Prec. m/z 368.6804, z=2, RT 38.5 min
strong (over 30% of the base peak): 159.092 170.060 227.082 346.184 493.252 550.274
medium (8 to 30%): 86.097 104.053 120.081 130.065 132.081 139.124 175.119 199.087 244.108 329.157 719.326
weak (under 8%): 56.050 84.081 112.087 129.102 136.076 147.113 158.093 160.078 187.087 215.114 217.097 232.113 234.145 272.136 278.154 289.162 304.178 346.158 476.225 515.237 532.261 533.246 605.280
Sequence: WGFGGGR, probability 99%
Error: +1.3 ppm
Share of listed intensity explained: 53%
Protein match: Large ribosomal subunit protein uL3 (rplC, A0A0B7H2S9)
Residues the ladder does not order: none
Identified fragments: y1 (175.119), y3 (289.162), y4 (346.184), y5 (493.252), y6 (550.274), b2 (244.108), y1-NH3 (158.093), y2-NH3 (215.114), y3-NH3 (272.136), y4-NH3 (329.157), y5-NH3 (476.225), y6-NH3 (533.246), immonium R-NH3 (112.087), immonium F (120.081), immonium W (159.092)

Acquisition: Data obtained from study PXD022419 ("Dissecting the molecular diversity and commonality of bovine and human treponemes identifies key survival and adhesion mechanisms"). Experimental condition: organism: Treponema phagedenis; material: cell pellet. Protein digestion was performed with trypsin. Mass spectrometer: Q Exactive.